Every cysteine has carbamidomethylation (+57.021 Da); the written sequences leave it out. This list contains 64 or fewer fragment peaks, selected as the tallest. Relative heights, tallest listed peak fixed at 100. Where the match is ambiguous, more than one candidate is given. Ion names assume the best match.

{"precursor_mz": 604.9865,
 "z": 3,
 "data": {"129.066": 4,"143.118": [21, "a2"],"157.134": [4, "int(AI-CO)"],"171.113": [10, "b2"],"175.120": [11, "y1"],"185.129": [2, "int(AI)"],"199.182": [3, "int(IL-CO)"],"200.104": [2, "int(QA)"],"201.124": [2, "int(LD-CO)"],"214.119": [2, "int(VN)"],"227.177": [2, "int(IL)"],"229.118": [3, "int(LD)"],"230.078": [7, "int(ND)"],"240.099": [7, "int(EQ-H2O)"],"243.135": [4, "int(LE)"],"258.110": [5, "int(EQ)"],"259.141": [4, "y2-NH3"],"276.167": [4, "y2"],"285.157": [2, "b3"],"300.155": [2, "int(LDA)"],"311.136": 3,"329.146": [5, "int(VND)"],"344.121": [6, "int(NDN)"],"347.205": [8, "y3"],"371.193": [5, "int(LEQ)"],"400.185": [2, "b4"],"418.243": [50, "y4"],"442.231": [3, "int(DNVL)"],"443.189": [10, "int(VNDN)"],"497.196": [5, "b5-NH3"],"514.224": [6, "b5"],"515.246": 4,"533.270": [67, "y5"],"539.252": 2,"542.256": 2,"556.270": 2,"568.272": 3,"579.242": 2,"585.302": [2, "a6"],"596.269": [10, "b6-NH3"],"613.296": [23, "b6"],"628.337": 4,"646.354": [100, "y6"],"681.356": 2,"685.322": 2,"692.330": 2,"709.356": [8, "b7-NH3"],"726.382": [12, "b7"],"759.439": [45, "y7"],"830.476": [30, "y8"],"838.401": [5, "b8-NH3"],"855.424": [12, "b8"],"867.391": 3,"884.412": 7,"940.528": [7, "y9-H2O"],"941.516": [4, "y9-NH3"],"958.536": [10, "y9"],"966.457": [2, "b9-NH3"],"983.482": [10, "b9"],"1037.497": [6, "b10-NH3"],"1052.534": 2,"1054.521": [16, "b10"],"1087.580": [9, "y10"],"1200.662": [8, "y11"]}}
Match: AVNDNVLEQAILDAATR, secure, 99%
PTMs: none
Formula: C76H129N23O28
Calculated monoisotopic mass: 1811.9377 Da
Mass error: -0.0 ppm
Explained intensity: 93%
Bonds covered: 15 of 16
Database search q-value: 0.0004
Neutral mass: 1811.938 Da
Order not fixed by the main ion series: A1-V2

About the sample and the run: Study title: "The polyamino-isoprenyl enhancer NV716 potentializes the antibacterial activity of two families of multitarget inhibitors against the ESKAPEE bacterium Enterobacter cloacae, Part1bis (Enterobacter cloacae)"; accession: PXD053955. Species sampled: Enterobacter cloacae. Recorded for this sample: strain: ATCC 23355; material: cell lysate; extract: streptavidin enrichment of click-labelled proteins. The peptides come from proteins digested with trypsin. Note that the instrument was Q Exactive Plus. Fragment peaks have been charge-reduced to 1+ wherever their charge could be determined.